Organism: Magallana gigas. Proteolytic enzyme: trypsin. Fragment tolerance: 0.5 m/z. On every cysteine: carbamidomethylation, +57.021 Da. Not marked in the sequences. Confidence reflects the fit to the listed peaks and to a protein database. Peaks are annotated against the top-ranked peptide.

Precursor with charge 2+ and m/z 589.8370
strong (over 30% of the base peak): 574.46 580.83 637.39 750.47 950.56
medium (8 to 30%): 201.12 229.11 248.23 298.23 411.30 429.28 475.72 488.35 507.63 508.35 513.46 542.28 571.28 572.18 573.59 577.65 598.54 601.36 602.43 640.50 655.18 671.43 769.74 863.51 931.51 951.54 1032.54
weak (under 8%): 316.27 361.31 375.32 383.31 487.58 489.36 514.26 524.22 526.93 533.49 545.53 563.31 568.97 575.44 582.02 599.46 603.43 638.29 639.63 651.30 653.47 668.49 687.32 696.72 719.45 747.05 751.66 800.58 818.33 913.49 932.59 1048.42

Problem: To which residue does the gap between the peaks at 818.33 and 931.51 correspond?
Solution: Observed difference: 113.18. Matching residue: leucine or isoleucine (L/I). Residue mass: 113.08.

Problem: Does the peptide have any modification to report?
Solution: The answer is no.

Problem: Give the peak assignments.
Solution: 248.23 [y2 +TK]; 361.31 [y3 +L]; 508.35 [y4 +F]; 637.39 [y5 +E]; 750.47 [y6 +L]; 863.51 [y7 +I]; 950.56 [y8 +S]; 475.72 [y8(2+)]; 229.11 [b2 +DI]; 316.27 [b3 +S]; 429.28 [b4 +I]; 542.28 [b5 +L]; 671.43 [b6 +E]; 818.33 [b7 +F]; 931.51 [b8 +L]; 1032.54 [b9 +T]; 298.23 [b3-H2O]; 411.30 [b4-H2O]; 524.22 [b5-H2O]; 653.47 [b6-H2O]; 800.58 [b7-H2O]; 913.49 [b8-H2O]; 201.12 [a2]; 580.83 [precursor-H2O(2+)]; 638.29 [y5 13C]; 751.66 [y6 13C]; 951.54 [y8 13C]

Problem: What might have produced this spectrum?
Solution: DISILEFLTK
Confidence: firm

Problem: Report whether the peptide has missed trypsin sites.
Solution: It has none.

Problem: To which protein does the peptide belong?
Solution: Sushi domain-containing protein 2 (CGI_10028828, K1R0I5), residues 272 to 281.

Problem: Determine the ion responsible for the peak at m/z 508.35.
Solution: The ion y4 gives the peak at m/z 508.35; it corresponds to the last 4 residues (FLTK), charge 1+.